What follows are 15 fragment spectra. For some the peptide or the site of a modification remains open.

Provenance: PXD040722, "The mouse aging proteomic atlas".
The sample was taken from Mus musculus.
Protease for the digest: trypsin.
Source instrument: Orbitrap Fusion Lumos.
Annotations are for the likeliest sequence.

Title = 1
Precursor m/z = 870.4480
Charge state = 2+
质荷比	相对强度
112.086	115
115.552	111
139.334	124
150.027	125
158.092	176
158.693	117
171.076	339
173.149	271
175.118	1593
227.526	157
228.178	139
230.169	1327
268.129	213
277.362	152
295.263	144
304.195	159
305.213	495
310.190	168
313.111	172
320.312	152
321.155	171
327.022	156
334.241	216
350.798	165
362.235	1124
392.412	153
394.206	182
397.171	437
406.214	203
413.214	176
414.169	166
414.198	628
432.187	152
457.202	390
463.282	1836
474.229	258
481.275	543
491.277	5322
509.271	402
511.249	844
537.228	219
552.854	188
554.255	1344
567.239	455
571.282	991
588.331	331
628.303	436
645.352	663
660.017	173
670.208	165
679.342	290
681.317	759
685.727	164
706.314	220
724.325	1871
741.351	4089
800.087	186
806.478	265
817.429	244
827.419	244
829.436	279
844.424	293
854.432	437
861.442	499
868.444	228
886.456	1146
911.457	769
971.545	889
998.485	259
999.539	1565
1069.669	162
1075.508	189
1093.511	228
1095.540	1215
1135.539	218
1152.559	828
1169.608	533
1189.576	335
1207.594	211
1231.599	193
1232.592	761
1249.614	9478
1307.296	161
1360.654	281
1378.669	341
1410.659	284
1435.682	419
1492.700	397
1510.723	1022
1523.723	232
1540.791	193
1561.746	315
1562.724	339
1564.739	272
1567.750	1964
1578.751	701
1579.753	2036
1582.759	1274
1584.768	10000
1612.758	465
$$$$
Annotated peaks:
175.118,y1 +R
474.229,y4 +P[Oxidation]GE
571.282,y5 +P
628.303,y6 +G
741.351,y7 +P[Oxidation]
854.432,y8 +L
911.457,y9 +G
998.485,y10 +S
1095.540,y11 +P
1152.559,y12 +G
1249.614,y13 +P
362.235,b1 +[TMTpro]-G
491.277,b2 +E
588.331,b3 +P
645.352,b4 +G
829.436,b6 +PS
886.456,b7 +G
999.539,b8 +L
1169.608,b10 +P[Oxidation]G
158.092,y1-NH3
457.202,y4-NH3
554.255,y5-NH3
724.325,y7-NH3
1135.539,y12-NH3
1231.599,y13-H2O
1232.592,y13-NH3
1360.654,y14-H2O
681.317,y14-NH3 2+
868.444,b7-H2O
334.241,a1
463.282,a2
971.545,a8
861.442,prec-H2O 2+
171.076,int. P[Oxidation]G
268.129,int. P[Oxidation]GP
397.171,int. PP[Oxidation]GE
509.271,int. PGPSGL
567.239,int. P[Oxidation]GPP[Oxidation]GE
112.086,imm(R-NH3)
305.213,tag ion
Proposed peptide: [TMTpro]-GEPGPSGLP[Oxidation]GPP[Oxidation]GER 0.75

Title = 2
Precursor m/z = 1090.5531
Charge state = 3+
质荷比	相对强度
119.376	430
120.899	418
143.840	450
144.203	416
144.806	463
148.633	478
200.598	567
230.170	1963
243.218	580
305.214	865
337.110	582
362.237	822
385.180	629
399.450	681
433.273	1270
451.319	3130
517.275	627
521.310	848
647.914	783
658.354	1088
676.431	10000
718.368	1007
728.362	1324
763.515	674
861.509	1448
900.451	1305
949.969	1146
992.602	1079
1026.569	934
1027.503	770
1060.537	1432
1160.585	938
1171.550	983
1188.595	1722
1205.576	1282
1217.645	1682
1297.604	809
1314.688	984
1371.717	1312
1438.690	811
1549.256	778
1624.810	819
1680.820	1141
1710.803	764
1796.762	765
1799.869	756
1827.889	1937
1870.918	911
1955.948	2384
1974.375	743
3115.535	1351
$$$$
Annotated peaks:
451.319,y1 +K[TMTpro]
676.431,y4 +PGA
861.509,y6 +GQ
1217.645,y10
1314.688,y11 +P
1371.717,y12 +G
362.237,b1 +[TMTpro]-G
433.273,b2 +A
718.368,b5 +P[Oxidation]GD
1060.537,b8 +RGE
1188.595,b10 +AG
728.362,b13 2+ +PP[Oxidation]G
1680.820,b16 +PAG
1827.889,b17 +F
949.969,b18 2+ +A
1955.948,b19 +G
1297.604,b26 2+
1438.690,b13-NH3
305.214,tag ion
Proposed peptide: [TMTpro]-GAP[Oxidation]GDRGEAGPP[Oxidation]GPAGFAGPP[Oxidation]GADGQPGAK[TMTpro] 0.35

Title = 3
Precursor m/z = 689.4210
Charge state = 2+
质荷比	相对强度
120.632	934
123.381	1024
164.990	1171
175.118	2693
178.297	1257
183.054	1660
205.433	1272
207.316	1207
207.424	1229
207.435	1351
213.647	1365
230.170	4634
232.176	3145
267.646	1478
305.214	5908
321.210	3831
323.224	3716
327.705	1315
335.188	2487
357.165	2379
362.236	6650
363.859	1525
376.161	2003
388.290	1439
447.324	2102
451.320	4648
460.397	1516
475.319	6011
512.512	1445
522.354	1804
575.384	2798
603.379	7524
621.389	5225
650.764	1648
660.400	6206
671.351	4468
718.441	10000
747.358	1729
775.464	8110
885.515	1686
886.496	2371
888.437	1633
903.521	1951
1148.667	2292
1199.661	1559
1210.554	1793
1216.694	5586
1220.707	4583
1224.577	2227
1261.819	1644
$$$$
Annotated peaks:
451.320,y1 +K[TMTpro]
621.389,y3 +P[Oxidation]G
718.441,y4 +P
775.464,y5 +G
903.521,y6 +Q
362.236,b1 +[TMTpro]-G
475.319,b2 +L
603.379,b3 +Q
660.400,b4 +G
886.496,y6-NH3
447.324,a2
575.384,a3
305.214,tag ion
Proposed peptide: [TMTpro]-GLQGPP[Oxidation]GK[TMTpro] 0.75

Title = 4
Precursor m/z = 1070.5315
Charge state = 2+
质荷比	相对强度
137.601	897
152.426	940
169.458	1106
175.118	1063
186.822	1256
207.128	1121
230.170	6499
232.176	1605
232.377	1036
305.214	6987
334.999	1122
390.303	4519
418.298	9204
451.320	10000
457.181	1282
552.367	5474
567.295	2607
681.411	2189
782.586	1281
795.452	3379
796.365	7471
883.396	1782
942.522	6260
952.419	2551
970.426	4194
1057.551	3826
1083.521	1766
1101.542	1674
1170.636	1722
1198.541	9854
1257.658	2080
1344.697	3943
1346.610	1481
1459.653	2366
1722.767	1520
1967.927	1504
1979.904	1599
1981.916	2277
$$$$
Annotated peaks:
451.320,y1 +K[+304.2071]
552.367,y2 +T
681.411,y3 +E
795.452,y4 +N
942.522,y5 +F
1057.551,y6 +D
1170.636,y7 +L
1257.658,y8 +S
1344.697,y9 +S
1722.767,y12 +C[+45.9877]ND
418.298,b1 +[+304.2071]-L
567.295,b2 +C[+45.9877]
796.365,b4 +ND
883.396,b5 +S
970.426,b6 +S
1083.521,b7 +L
1198.541,b8 +D
1459.653,b10 +FN
952.419,b6-H2O
390.303,a1
305.214,tag ion
Proposed peptide: [+304.2071]-LC[+45.9877]NDSSLDFNETK[+304.2071] 0.90

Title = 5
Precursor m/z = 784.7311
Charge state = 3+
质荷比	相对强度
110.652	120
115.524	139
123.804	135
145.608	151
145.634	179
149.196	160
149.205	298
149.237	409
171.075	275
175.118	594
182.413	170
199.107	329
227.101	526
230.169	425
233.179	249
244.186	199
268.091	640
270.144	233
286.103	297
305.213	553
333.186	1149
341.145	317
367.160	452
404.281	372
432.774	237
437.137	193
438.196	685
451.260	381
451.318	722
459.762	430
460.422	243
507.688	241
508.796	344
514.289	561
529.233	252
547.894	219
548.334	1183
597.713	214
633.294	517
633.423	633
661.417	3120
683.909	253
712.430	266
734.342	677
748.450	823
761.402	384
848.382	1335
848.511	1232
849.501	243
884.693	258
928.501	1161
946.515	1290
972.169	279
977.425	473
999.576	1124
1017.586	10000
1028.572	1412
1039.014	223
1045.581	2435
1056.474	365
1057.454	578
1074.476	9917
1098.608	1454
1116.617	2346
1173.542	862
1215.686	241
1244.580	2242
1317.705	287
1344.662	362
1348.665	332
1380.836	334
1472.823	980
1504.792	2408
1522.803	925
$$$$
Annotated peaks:
175.118,y1 +R
333.186,y3 +SA
633.294,y6 +GQD
734.342,y7 +T
848.382,y8 +N
977.425,y9 +E
1074.476,y10 +P
1173.542,y11 +V
1244.580,y12 +A
1056.474,y10-H2O
1057.454,y10-NH3
529.233,y10-NH3 2+
341.145,int. PEN
305.213,tag ion
Proposed peptide: [TMTpro]-LSGISMDVAVPENTGQDSAR with an M+1 precursor 0.90

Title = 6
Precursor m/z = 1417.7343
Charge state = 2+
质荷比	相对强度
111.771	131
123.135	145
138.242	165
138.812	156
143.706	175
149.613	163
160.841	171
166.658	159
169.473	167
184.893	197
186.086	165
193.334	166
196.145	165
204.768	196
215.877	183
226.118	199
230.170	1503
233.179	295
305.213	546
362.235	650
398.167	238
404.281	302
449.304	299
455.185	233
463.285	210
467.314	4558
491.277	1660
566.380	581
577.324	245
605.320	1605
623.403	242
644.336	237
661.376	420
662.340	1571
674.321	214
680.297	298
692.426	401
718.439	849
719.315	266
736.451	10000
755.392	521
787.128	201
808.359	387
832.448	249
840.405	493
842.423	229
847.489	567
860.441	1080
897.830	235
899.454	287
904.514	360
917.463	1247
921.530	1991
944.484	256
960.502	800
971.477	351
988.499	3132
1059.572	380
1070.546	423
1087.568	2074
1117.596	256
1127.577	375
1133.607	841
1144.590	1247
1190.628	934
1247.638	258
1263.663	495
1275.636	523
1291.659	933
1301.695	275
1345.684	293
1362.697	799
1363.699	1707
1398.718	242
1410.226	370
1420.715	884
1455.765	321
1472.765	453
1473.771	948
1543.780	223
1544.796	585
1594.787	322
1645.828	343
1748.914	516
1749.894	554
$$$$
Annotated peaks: none made
Proposed peptide: no confident match

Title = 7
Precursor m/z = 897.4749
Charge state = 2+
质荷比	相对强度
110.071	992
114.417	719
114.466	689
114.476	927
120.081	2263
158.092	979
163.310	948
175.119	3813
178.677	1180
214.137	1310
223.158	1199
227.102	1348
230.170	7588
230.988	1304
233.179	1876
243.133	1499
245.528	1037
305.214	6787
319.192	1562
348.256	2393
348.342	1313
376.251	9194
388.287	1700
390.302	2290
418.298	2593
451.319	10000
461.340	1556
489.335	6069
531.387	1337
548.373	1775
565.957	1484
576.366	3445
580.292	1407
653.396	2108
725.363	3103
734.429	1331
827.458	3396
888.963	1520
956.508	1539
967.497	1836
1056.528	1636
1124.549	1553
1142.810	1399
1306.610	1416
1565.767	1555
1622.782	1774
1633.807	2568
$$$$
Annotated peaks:
451.319,y1 +K[+304.2071]
653.396,y2 +W[+15.9949]
827.458,y4 +SS
956.508,y5 +E
376.251,b1 +[+304.2071]-A
489.335,b2 +L
576.366,b3 +S
725.363,b4 +C[+45.9877]
967.497,b6 +LE
348.256,a1
461.340,a2
548.373,a3
888.963,prec-NH3 2+
243.133,int. LE
305.214,tag ion
Proposed peptide: [+304.2071]-ALSC[+45.9877]LESSW[+15.9949]K[+304.2071] 0.40

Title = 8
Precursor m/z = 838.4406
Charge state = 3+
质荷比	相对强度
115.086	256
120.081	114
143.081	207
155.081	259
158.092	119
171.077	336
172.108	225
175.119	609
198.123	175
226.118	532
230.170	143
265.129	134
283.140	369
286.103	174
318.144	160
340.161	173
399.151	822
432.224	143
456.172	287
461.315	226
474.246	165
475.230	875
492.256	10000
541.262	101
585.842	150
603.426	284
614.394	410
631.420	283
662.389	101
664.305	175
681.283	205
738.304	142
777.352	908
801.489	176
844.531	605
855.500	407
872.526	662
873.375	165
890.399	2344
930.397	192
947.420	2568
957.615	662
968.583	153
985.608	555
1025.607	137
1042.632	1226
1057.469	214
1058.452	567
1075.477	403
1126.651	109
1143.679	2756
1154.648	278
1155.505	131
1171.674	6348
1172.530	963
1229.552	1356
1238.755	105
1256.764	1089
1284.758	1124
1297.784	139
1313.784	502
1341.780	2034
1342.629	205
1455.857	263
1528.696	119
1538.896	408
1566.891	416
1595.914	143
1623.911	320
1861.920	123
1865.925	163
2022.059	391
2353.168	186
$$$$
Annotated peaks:
175.119,y1 +R
492.256,y4 +P[Oxidation]GF
664.305,y6 +GD
777.352,y7 +P[Oxidation]
890.399,y8 +P[Oxidation]
947.420,y9 +G
1075.477,y10 +Q
1172.530,y11 +P
1229.552,y12 +G
1342.629,y13 +I
1528.696,y15 +GE
461.315,b1 +[TMTpro]-R
631.420,b3 +GL
801.489,b5 +P[Oxidation]G
872.526,b6 +A
985.608,b7 +L
1042.632,b8 +G
1171.674,b9 +E
1284.758,b10 +I
1341.780,b11 +G
1566.891,b13 +PQ
1623.911,b14 +G
2022.059,b18
158.092,y1-NH3
474.246,y4-H2O
475.230,y4-NH3
873.375,y8-NH3
930.397,y9-NH3
1057.469,y10-H2O
1058.452,y10-NH3
1155.505,y11-NH3
614.394,b3-NH3
855.500,b6-NH3
968.583,b7-NH3
1025.607,b8-NH3
1154.648,b9-NH3
662.389,b11-H2O 2+
603.426,a3
844.531,a6
957.615,a7
1143.679,a9
1256.764,a10
1313.784,a11
1538.896,a13
1595.914,a14
143.081,int. P[Oxidation]G-CO
155.081,int. GP
171.077,int. P[Oxidation]G
198.123,int. PQ-CO
226.118,int. PQ
283.140,int. GPQ
286.103,int. P[Oxidation]GD
318.144,int. P[Oxidation]GF
340.161,int. GPQG
399.151,int. P[Oxidation]P[Oxidation]GD
456.172,int. P[Oxidation]GDP[Oxidation]G
541.262,int. P[Oxidation]GALGE
120.081,imm(F)
Proposed peptide: [TMTpro]-RGLP[Oxidation]GALGEIGPQGP[Oxidation]P[Oxidation]GDP[Oxidation]GFR 0.75

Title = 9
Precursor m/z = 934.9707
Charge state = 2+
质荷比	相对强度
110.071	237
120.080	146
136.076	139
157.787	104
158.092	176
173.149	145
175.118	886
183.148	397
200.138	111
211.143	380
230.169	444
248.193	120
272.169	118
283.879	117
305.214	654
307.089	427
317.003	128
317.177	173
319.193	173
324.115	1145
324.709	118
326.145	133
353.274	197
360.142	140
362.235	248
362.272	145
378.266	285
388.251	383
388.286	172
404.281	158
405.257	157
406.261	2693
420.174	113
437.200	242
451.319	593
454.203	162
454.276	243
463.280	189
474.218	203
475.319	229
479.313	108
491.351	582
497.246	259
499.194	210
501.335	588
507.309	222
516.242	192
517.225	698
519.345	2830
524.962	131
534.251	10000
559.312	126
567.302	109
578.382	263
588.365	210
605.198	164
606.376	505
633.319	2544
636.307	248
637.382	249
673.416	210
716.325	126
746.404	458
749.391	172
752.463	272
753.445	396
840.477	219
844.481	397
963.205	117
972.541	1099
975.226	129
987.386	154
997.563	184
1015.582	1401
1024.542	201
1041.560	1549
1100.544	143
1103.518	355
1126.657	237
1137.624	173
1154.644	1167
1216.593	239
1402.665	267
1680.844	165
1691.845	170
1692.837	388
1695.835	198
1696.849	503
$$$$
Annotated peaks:
175.118,y1 +R
324.115,y2 +C[+45.9877]
437.200,y3 +I
534.251,y4 +P
633.319,y5 +V
746.404,y6 +I
406.261,b1 +[+304.2071]-T
519.345,b2 +L
673.416,b4 +PG
844.481,b6 +GN
972.541,b7 +Q
158.092,y1-NH3
307.089,y2-NH3
420.174,y3-NH3
516.242,y4-H2O
517.225,y4-NH3
501.335,b2-H2O
1103.518,b8-H2O
378.266,a1
491.351,a2
183.148,int. LP-CO
211.143,int. LP
326.145,int. PGGN
360.142,int. PIC[+45.9877]
454.203,int. PGGNQ
305.214,tag ion
Proposed peptide: [+304.2071]-TLPGGNQC[+45.9877]IVPIC[+45.9877]R with an M+2 precursor 0.90

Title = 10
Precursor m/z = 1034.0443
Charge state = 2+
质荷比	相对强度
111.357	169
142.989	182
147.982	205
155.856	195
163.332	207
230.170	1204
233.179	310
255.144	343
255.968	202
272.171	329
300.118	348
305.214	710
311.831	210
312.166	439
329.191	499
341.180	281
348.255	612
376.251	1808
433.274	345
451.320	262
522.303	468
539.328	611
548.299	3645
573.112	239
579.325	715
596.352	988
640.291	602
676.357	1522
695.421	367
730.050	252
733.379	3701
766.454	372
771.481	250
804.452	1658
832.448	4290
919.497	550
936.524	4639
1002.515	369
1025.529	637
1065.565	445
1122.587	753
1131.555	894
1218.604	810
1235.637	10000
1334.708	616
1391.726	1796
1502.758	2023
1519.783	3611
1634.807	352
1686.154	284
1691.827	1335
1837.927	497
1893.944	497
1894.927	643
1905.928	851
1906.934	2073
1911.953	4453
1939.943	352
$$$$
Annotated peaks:
272.171,y2 +PR
329.191,y3 +G
539.328,y5 +PL
596.352,y6 +G
695.421,y7 +V
766.454,y8 +A
936.524,y10 +P[Oxidation]G
1065.565,y11 +E
1122.587,y12 +G
1235.637,y13 +P[Oxidation]
1334.708,y14 +V
1391.726,y15 +G
1519.783,y16 +Q
1634.807,y17 +D
1691.827,y18 +G
376.251,b1 +[TMTpro]-A
433.274,b2 +G
548.299,b3 +D
676.357,b4 +Q
733.379,b5 +G
832.448,b6 +V
1002.515,b8 +P[Oxidation]G
1131.555,b9 +E
255.144,y2-NH3
312.166,y3-NH3
522.303,y5-NH3
579.325,y6-NH3
919.497,y10-NH3
1218.604,y13-NH3
1502.758,y16-NH3
348.255,a1
804.452,a6
1025.529,prec-NH3 2+
300.118,int. P[Oxidation]GE
341.180,int. P[Oxidation]GAV
305.214,tag ion
Proposed peptide: [TMTpro]-AGDQGVP[Oxidation]GEP[Oxidation]GAVGPLGPR 0.75

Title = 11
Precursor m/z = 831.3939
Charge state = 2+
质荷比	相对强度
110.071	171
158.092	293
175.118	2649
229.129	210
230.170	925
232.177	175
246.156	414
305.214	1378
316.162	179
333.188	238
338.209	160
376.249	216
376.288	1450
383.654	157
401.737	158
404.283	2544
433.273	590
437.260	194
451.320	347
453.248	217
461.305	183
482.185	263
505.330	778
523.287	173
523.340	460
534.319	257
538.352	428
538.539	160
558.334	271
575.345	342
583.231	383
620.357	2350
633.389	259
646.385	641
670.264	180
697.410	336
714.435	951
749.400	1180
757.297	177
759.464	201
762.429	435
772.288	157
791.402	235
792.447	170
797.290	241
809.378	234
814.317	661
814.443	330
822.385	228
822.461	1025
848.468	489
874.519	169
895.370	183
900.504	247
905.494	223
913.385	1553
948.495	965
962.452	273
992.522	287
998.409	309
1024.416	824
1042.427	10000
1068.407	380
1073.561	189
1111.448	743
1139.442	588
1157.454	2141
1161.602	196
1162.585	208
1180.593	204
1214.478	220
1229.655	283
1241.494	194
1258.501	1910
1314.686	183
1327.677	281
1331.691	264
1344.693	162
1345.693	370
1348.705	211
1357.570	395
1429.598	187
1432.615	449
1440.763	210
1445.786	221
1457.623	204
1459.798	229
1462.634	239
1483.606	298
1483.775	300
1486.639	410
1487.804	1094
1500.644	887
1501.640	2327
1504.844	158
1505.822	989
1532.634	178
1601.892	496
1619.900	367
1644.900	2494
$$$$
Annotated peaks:
175.118,y1 +R
246.156,y2 +A
333.188,y3 +S
482.185,y4 +C[+45.9877]
583.231,y5 +T
670.264,y6 +S
757.297,y7 +S
814.317,y8 +G
913.385,y9 +V
1042.427,y10 +E
1157.454,y11 +N[+0.9840]
1258.501,y12 +T
404.283,b1 +[+304.2071]-V
505.330,b2 +T
620.357,b3 +N[+0.9840]
749.400,b4 +E
848.468,b5 +V
905.494,b6 +G
992.522,b7 +S
1180.593,b9 +ST
158.092,y1-NH3
229.129,y2-NH3
316.162,y3-NH3
797.290,y8-NH3
895.370,y9-H2O
1024.416,y10-H2O
1139.442,y11-H2O
1162.585,b9-H2O
376.288,a1
822.385,prec-H2O 2+
305.214,tag ion
Proposed peptide: [+304.2071]-VTN[+0.9840]EVGSSTC[+45.9877]SAR 0.90

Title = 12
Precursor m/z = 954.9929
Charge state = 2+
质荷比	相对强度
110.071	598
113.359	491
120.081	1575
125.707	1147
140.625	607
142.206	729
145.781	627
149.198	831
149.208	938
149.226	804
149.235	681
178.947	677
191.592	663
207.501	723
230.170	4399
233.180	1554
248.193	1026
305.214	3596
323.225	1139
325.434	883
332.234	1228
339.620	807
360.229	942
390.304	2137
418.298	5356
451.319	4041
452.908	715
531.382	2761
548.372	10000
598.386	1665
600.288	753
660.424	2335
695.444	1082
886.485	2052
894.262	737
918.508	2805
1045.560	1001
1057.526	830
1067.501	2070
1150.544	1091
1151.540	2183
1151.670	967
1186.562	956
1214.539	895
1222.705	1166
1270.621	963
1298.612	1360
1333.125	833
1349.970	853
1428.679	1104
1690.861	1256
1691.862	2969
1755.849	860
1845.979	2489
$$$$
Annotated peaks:
451.319,y1 +K[+304.2071]
548.372,y2 +P
695.444,y3 +F
418.298,b1 +[+304.2071]-I
531.382,b2 +L
660.424,b3 +E
918.508,b5 +EE
1067.501,b6 +C[+45.9877]
1214.539,b7 +M[+15.9949]
1150.544,b7-CH4SO
390.304,a1
120.081,imm(F)
305.214,tag ion
Proposed peptide: [+304.2071]-ILEEEC[+45.9877]M[+15.9949]FPK[+304.2071] 0.90

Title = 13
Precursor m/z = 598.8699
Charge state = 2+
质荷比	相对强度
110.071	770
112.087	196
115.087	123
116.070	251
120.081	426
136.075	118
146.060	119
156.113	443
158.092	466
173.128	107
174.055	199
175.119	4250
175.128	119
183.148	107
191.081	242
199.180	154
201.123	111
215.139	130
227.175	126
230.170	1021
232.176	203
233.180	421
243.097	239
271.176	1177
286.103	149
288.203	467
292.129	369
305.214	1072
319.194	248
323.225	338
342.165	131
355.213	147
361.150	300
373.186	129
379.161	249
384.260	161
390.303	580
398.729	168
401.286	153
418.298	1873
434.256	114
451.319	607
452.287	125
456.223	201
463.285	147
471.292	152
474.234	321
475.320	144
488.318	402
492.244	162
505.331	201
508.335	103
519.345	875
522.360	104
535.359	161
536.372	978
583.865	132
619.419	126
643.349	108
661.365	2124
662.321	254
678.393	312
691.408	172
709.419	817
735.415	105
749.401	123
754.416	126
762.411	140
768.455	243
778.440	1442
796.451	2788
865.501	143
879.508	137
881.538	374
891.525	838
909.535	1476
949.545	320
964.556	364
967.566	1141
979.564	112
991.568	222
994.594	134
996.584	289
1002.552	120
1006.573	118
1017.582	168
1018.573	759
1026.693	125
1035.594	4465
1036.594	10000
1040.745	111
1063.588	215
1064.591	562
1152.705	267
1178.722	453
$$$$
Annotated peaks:
175.119,y1 +R
288.203,y2 +I
401.286,y3 +I
488.318,y4 +S
678.393,y5 +W[Trp->Kynurenin]
418.298,b1 +[TMTpro]-I
519.345,b2 +T
709.419,b3 +W[Trp->Kynurenin]
796.451,b4 +S
909.535,b5 +I
158.092,y1-NH3
271.176,y2-NH3
384.260,y3-NH3
471.292,y4-NH3
661.365,y5-NH3
762.411,y6-NH3
691.408,b3-H2O
778.440,b4-H2O
891.525,b5-H2O
390.303,a1
768.455,a4
881.538,a5
361.150,int. TW[Trp->Kynurenin]S-H2O
379.161,int. TW[Trp->Kynurenin]S
492.244,int. TW[Trp->Kynurenin]SI
112.087,imm(R-NH3)
305.214,tag ion
Proposed peptide: [TMTpro]-ITW[Trp->Kynurenin]SIIR 0.90

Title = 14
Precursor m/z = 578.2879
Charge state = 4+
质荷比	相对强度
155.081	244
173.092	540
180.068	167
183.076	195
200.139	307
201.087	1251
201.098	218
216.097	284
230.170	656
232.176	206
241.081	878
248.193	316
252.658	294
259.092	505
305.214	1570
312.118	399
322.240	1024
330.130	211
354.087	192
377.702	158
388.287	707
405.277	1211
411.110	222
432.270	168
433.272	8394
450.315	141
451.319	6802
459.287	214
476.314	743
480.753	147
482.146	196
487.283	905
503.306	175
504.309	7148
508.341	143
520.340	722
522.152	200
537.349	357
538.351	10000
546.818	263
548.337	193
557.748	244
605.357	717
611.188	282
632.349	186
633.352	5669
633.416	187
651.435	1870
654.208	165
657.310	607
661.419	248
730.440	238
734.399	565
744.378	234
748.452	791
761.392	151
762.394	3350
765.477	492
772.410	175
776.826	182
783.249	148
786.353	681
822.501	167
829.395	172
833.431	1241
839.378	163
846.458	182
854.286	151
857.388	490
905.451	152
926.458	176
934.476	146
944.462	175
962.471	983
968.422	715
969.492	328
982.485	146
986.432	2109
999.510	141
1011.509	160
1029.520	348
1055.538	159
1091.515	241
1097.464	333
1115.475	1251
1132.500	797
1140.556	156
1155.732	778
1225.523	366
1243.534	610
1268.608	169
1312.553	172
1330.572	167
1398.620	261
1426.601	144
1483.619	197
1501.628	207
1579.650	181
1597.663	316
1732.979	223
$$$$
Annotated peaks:
451.319,y1 +K[TMTpro]
538.351,y2 +S
651.435,y3 +L
765.477,y4 +N
433.272,b1 +[TMTpro]-Q
504.309,b2 +A
633.352,b3 +E
762.394,b4 +E
833.431,b5 +A
986.432,b6 +E[Cation:Al]
1115.475,b7 +E
1243.534,b8 +Q
1330.572,b9 +S
520.340,y2-H2O
748.452,y4-NH3
487.283,b2-NH3
744.378,b4-H2O
968.422,b6-H2O
1097.464,b7-H2O
1225.523,b8-H2O
1312.553,b9-H2O
1426.601,b10-H2O
405.277,a1
476.314,a2
605.357,a3
734.399,a4
173.092,int. AE-CO
183.076,int. AE-H2O
201.087,int. AE
216.097,int. QS
241.081,int. EE-H2O
259.092,int. EE
312.118,int. AEE-H2O
330.130,int. AEE
354.087,int. EAE[Cation:Al]
411.110,int. E[Cation:Al]EQ
482.146,int. AE[Cation:Al]EQ
305.214,tag ion
Proposed peptide: [TMTpro]-QAEEAEEQSNTNLSK[TMTpro] with an aluminium ion in place of three protons (+23.958 Da); the site is not settled 0.90

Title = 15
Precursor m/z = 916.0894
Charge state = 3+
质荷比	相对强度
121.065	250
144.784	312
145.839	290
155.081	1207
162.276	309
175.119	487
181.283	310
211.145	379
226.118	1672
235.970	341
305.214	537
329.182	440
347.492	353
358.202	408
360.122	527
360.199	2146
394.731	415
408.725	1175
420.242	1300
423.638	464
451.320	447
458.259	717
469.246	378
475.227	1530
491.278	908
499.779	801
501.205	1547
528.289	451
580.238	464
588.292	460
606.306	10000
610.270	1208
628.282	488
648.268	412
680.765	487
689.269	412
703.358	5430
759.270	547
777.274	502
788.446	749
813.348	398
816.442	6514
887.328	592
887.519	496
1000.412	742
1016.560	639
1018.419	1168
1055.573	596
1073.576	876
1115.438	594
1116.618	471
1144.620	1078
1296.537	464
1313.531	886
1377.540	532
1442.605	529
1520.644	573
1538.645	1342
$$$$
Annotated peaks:
175.119,y1 +R
360.199,y3 +AN
475.227,y4 +D
628.282,y5 +H[+15.9949]
777.274,y6 +C[+45.9877]
1018.419,y8 +LQ
1377.540,y11 +PM[+15.9949]D
689.269,y11 2+
420.242,b1 +[+304.2071]-D
491.278,b2 +A
606.306,b3 +D
703.358,b4 +P
816.442,b5 +L
1016.560,b7 +VT
1073.576,b8 +G
1144.620,b9 +A
610.270,y5-H2O
759.270,y6-H2O
887.328,y7-H2O
1000.412,y8-H2O
501.205,y8-NH3 2+
1115.438,y9-H2O
1313.531,y11-CH4SO
680.765,y11-NH3 2+
1538.645,y14-CH4SO
588.292,b3-H2O
1055.573,b8-H2O
788.446,a5
1116.618,a9
155.081,int. PG
211.145,int. PL
226.118,int. GAP
329.182,int. VTGA
360.122,int. PM[+15.9949]D
305.214,tag ion
Proposed peptide: [+304.2071]-DADPLVTGAPGAPM[+15.9949]DLQC[+45.9877]H[+15.9949]DANR 0.30; or [+304.2071]-DADPLVTGAPGAP[+15.9949]MDLQC[+45.9877]H[+15.9949]DANR 0.05
Positional isomers that this scan does not fully resolve.